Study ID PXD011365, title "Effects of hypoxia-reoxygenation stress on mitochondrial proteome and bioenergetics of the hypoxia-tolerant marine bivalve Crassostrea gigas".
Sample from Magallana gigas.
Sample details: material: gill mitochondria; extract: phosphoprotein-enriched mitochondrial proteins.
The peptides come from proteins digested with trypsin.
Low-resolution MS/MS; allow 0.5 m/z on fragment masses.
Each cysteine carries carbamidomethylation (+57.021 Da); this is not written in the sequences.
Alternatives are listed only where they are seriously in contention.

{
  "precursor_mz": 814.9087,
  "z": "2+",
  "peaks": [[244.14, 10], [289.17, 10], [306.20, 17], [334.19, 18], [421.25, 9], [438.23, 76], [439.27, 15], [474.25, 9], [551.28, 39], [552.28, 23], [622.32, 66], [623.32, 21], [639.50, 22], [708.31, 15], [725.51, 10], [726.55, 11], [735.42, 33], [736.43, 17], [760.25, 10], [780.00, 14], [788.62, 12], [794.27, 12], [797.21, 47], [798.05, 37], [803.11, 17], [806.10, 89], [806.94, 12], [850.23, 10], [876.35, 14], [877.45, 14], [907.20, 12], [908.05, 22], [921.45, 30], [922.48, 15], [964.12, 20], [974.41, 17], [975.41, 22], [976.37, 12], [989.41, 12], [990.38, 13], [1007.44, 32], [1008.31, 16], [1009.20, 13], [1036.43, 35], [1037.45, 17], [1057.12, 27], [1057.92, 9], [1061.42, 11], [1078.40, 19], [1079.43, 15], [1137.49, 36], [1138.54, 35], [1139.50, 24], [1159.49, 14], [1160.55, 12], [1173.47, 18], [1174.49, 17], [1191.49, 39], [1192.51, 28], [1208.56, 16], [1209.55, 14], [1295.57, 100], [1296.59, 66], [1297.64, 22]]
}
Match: WFSATDWIAIYQK
Match probability: 99%
Other candidates: none in contention
PTMs: none | Elemental formula: C80H109N17O20 | Theoretical neutral mass: 1627.8035 Da | Error: -0.4 ppm | Share of listed intensity explained: 62% | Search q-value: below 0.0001
Annotated peaks: y3 at 438.23, y4 at 551.28, y5 at 622.32, y6 at 735.42, y7 at 921.45, y8 at 1036.43, y9 at 1137.49, y10 at 1208.56, y11 at 1295.57, b2 at 334.19, b6 at 708.31, b8 at 1007.44, b9 at 1078.40, b10 at 1191.49, b4-18 at 474.25, b7-18 at 876.35, b8-18 at 989.41, b10-18 at 1173.47, a2 at 306.20, b3 or y3-17 at 421.25, p-18^2 at 806.10, y3+i at 439.27, y5+i at 623.32, y6+i at 736.43, y7+i at 922.48, b8+i at 1008.31, y8+i at 1037.45, b9+i at 1079.43, b10+i at 1192.51, y10+i at 1209.55, y11+i at 1296.59